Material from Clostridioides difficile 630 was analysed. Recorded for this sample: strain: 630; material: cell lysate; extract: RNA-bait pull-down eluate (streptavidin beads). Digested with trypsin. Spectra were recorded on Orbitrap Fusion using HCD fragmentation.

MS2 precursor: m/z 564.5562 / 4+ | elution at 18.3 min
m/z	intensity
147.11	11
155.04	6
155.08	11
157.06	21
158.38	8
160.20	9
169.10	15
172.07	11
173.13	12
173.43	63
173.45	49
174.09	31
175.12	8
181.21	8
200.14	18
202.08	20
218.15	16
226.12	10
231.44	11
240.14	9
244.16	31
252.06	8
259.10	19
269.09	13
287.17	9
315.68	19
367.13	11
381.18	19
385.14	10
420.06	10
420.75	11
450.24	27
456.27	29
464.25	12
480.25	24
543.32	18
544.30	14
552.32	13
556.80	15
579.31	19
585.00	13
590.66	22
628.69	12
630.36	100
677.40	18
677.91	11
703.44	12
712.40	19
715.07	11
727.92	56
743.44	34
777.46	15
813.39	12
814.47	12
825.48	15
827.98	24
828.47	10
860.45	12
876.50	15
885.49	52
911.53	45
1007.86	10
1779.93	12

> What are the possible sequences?
NSGNIDTVTGKKEPAISGNKPK (prob. 99%)

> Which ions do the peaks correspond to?
y_1 (147.11), internal PA (169.10), internal GN (172.07), a_2 (174.09), b_2 (202.08), y_2 (244.16), b_3 (259.10), internal TGK (287.17), y_6^2+ (315.68), y_9^2+ (456.27), y_5 (543.32), y_16^3+ (552.32), y_17^3+ (590.66), y_6 (630.36), y_13^2+ (677.40), y_14^2+ (727.92), y_7 (743.44), y_15^2+ (777.46), y_8 (814.47), y_16^2+ (827.98), y_17-H2O^2+ (876.50), y_17^2+ (885.49), y_9 (911.53)

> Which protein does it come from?
Cell surface protein cwp66 (cwp66, Q183M7), residues 477 to 498.

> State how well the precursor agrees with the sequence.
Theoretical m/z 564.5552; mass error +1.8 ppm.

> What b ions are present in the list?
b2 and b3.